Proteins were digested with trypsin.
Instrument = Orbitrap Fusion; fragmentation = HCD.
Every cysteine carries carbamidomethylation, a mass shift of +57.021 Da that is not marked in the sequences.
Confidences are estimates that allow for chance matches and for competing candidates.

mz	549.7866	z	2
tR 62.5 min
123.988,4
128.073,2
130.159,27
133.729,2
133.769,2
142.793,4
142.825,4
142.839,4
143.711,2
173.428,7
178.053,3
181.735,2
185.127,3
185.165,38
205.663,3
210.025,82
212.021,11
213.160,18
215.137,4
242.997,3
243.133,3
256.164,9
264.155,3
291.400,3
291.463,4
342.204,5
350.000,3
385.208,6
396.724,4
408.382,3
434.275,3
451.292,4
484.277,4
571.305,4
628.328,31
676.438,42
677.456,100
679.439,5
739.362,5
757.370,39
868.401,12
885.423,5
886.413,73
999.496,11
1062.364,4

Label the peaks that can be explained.
185.127 (y1 +R(+10.01)) | 256.164 (y2 +A) | 385.208 (y3 +E) | 484.277 (y4 +V) | 571.305 (y5 +S) | 628.328 (y6 +G) | 757.370 (y7 +E) | 886.413 (y8 +E) | 999.496 (y9 +L) | 213.160 (b2 +VL) | 342.204 (b3 +E) | 739.362 (y7-18) | 868.401 (y8-18) | 185.165 (a2) | 215.137 (internal-LE-28) | 243.133 (internal-LE)

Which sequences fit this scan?
1. VLEEGSVEAR(+10.01) (confidence 99%)

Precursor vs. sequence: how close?
Taking 549.7869 as the calculated m/z, the error equals -0.5 ppm.